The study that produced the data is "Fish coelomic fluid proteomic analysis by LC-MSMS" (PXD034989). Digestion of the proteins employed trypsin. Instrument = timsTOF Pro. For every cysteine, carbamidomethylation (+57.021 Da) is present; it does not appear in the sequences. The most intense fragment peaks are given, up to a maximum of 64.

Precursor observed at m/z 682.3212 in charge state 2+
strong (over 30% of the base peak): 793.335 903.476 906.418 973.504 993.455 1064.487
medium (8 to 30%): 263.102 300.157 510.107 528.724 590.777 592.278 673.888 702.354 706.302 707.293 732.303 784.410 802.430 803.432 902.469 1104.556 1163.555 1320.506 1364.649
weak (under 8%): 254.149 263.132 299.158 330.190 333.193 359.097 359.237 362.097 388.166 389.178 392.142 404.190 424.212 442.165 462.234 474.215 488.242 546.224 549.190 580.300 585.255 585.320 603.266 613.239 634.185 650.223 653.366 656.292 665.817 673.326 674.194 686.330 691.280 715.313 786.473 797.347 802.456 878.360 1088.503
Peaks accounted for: b3 at 300.157, y2 at 333.193, y6-H2O^2 at 388.166, y3 at 462.234, y5 at 706.302, y6 at 793.335, y7 at 906.418, y8 at 993.455, y9 at 1064.487, y10 at 1163.555
Interpretation: EAVASLSDEEWK
Match confidence: secure, 99%
Explained intensity: 39%
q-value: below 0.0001